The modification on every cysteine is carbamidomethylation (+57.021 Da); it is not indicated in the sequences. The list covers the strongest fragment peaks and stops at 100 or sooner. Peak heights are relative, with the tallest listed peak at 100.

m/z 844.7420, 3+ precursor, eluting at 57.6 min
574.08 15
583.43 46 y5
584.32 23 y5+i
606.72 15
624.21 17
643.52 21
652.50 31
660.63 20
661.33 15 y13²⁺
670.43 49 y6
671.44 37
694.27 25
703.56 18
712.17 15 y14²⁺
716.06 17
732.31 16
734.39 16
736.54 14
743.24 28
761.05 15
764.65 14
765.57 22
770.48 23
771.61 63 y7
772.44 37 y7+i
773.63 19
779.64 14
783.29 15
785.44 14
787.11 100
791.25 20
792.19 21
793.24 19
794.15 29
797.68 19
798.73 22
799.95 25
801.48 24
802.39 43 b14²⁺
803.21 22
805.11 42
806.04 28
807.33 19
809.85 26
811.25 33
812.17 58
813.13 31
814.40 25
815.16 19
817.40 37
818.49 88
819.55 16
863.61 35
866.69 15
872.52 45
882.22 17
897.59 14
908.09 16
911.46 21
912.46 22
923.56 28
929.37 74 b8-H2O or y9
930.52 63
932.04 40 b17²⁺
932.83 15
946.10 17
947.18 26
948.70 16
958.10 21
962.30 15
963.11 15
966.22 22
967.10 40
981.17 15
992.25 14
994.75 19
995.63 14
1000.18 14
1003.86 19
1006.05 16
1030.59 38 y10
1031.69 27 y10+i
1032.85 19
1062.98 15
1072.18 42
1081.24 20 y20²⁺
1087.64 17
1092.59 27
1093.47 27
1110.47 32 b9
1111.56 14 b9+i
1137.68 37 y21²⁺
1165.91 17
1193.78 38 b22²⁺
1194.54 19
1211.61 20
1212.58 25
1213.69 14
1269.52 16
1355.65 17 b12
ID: [Acetyl]-TDIHSSYTYTGSM[Oxidation]TSATSPIILK
Match probability: 99%
Modified residues: acetylation on the N-terminus and oxidation on M13 | Molecular formula: C110H174N26O40S | Precursor mass error: -2.4 ppm | Backbone bonds with an ion: 11 of 22 | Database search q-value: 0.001 | Protein match: Isoform 3 of Catenin alpha-2 (Ctnna2, Q61301-3) | Protein positions: 2-24 | Neutral mass: 2531.204 Da | Residues the ladder does not order: T1-D2, H4-Y9, G11-S12, S15-A16, P19-L22

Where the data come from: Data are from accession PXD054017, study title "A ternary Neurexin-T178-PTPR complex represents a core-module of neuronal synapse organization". Organisms in this study: Mus musculus and Rattus norvegicus. Conditions of this sample: material: brain membrane fraction; treatment: affinity purification with anti-NRX1A; method: Orbitrap Elite, CID top10. The proteins had been digested by trypsin. How were the ions fragmented? By CID. Low-resolution MS/MS; allow 0.5 m/z on fragment masses.